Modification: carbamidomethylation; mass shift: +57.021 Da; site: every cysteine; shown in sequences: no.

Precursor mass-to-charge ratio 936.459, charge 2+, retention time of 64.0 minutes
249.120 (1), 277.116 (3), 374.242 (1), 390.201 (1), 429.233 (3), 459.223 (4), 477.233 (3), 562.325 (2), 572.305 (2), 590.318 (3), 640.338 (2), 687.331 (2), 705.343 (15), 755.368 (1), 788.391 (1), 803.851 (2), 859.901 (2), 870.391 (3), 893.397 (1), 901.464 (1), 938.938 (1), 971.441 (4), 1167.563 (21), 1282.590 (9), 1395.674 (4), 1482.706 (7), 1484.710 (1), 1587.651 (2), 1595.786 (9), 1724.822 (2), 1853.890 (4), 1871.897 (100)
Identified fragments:
374.242	y3
640.338	y5
755.368	y6
870.391	y7
971.441	y8
1167.563	y10
1282.590	y11
1395.674	y12
1482.706	y13
1595.786	y14
1724.822	y15
277.116	b2
390.201	b3
477.233	b4
590.318	b5
705.343	b6
901.464	b8
459.223	b4-H2O
572.305	b5-H2O
687.331	b6-H2O
249.120	a2
562.325	a5
1871.897	precursor
429.233	int(LSLD)
Top hit: FELSLDPVTDDHEVQK
Confidence in the match: high
Other candidates: -
Modifications: none; Calculated monoisotopic mass: 1870.8949 Da; Intensity explained: 93%; Bond coverage: 11 of 15; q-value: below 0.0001; Protein: Si:busm1-57f23.1 (A0A8C1XZT2); Order not shown by the fragments: P7-V8, H12-E13, V14-K16

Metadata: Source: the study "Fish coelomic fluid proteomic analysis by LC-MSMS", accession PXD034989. Digestion enzyme: trypsin. The instrument used was timsTOF Pro.